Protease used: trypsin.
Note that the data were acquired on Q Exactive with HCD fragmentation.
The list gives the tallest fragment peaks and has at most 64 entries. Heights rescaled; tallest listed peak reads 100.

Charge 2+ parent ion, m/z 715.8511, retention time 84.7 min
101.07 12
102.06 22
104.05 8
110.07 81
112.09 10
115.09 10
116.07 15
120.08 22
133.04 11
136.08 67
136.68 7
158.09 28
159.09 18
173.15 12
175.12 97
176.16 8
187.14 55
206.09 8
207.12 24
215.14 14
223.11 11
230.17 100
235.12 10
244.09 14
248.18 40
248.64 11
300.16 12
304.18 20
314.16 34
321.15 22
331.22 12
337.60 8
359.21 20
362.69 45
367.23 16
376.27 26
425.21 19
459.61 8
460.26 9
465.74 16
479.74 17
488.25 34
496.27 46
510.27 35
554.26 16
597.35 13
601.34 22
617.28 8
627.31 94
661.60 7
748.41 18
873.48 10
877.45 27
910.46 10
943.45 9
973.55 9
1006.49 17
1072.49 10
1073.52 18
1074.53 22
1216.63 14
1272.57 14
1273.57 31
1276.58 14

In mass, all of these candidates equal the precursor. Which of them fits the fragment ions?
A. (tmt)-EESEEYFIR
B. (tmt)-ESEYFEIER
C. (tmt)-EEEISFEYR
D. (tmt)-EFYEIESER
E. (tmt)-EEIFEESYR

Select E ((tmt)-EEIFEESYR). The counts of b and y ions that match are 5 for A, 3 for B, 5 for C, 3 for D and 11 for E.

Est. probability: 0.99
Marked peaks: y1 175.12; y3 425.21; y4 554.26; y7 943.45; y8 1072.49; b1 359.21; b2 488.25; b3 601.34; b4 748.41; b5 877.45; b6 1006.49; y1-NH3 158.09; y2-NH3 321.15; a1 331.22; a2 460.26; E immonium 102.06; R-NH3 immonium 112.09; F immonium 120.08; Y immonium 136.08; intact tag 230.17